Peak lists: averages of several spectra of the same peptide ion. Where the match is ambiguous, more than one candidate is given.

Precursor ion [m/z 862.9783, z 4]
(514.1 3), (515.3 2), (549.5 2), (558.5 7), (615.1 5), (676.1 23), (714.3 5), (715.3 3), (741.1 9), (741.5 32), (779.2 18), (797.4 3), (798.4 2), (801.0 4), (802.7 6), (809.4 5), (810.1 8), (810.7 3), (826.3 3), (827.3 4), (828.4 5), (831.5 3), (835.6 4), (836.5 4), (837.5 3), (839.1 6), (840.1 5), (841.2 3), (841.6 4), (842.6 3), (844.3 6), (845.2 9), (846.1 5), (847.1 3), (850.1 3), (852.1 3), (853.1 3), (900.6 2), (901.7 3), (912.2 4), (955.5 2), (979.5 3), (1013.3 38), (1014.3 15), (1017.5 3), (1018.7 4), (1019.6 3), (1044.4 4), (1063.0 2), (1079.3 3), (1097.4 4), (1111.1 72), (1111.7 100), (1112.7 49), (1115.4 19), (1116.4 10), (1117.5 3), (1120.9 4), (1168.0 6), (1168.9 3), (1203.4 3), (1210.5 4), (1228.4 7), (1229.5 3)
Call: ITWLAETTQALPVPAVC(cam)VTYEHLITKPVLGK (90%)
Calculated mass: 3447.8840 Da
Bond coverage: 7 of 30
Residues whose order the peaks leave open: I1-L4, A5-E6, P12-V13, P14-K31
Fragment assignments: 514.1 = b4; 714.3 = b6; 741.5 = y20+++; 845.2 = y23+++; 1013.3 = y18++; 1044.4 = b9; 1111.1 = y20++; 1115.4 = b10; 1116.4 = b10 isotope; 1228.4 = b11; 1229.5 = b11 isotope

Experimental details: Sample source (organism): Rattus norvegicus. Spectra were acquired by CID fragmentation. Expect fragment mass errors of up to 0.5 m/z.